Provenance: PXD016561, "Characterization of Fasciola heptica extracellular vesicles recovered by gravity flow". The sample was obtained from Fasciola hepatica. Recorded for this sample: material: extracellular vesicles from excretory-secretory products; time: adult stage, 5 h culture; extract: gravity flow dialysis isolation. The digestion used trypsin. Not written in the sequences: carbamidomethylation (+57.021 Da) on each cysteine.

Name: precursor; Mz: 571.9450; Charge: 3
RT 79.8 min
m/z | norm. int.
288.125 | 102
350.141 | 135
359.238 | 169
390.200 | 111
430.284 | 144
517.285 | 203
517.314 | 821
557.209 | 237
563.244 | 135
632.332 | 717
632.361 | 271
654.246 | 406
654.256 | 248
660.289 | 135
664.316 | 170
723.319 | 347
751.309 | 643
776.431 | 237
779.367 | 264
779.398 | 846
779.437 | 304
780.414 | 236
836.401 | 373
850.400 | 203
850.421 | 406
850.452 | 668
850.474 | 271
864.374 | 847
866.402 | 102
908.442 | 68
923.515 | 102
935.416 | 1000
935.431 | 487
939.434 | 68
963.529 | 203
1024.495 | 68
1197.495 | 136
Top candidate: AMHGCPPLAFDSALAR
Posterior probability: 99%
Precursor mass error: +0.3 ppm; Explained intensity: 56%; Protein match: SCP domain-containing protein (FHB240107_LOCUS6547, A0ABC9HHM0); Protein positions: 17-32; Species: Fasciola hepatica; Stretches of unproven order: A1-P6, L14-R16
Annotation:
b(9)	935.42
b(8)	864.37
y(7)	779.40
y(5)	517.31
y(6)	632.33
y(8)	850.45
b(7)	751.31
b(6)	654.25
y(9)	963.53
y(3)	359.24
y(4)	430.28
b(11)	1197.50
y(7) 2+	390.20